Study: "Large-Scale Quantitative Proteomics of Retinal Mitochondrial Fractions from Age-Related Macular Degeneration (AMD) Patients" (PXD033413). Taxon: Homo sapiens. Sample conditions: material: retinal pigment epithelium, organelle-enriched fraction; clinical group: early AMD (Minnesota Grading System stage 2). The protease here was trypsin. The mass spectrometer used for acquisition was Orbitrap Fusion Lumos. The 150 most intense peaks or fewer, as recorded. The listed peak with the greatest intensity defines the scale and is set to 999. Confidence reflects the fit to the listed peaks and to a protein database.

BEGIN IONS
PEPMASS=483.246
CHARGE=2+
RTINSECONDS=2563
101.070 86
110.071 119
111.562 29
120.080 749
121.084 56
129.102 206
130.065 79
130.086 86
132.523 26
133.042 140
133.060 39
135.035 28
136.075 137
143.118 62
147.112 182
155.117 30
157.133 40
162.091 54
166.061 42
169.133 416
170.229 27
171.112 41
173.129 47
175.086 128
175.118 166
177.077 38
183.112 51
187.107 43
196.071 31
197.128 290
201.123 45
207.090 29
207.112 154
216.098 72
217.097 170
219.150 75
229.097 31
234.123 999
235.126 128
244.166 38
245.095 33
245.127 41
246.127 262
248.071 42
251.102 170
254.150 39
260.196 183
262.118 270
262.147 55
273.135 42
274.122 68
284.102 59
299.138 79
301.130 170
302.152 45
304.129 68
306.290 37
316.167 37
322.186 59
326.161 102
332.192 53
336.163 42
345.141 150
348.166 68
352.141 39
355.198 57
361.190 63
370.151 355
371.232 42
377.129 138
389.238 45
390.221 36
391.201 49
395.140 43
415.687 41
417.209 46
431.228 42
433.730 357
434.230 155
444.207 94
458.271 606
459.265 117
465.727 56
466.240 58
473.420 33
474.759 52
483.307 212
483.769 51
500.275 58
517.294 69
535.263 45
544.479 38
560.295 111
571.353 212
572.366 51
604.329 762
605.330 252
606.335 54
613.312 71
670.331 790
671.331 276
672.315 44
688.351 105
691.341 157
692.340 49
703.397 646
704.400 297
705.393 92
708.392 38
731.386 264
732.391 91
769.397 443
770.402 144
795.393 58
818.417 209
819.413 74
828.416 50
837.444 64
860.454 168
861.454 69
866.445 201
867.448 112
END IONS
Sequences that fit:
1) FSC(+57.02)LPVSR	0.99
Mods: carbamidomethylation on C3 | Formula: C42H68N12O12S | Calculated monoisotopic mass: 964.4800 Da | From protein: Bridge-like lipid transfer protein family member 1 (BLTP1, Q2LD37) | Taxon: Homo sapiens | Neutral mass: 964.477 Da
Assigned peaks:
175.118	y1 +R
262.147	y2 +S
458.271	y4 +PV
571.353	y5 +L
731.386	y6 +C(+57.02)
818.417	y7 +S
395.140	b3 +FSC(+57.02)
245.127	y2-NH3
217.097	b2-H2O
377.129	b3-H2O
207.112	a2
120.080	immonium F
133.042	immonium C(cam)
121.084	immonium F isotope
732.391	y6 isotope
Probably co-isolated: NFVSQELK/2 at m/z 482.76, with y1 147.112, y2 260.196, b2 262.118, y3 389.238, y4 517.294, y5 604.329, y6 703.397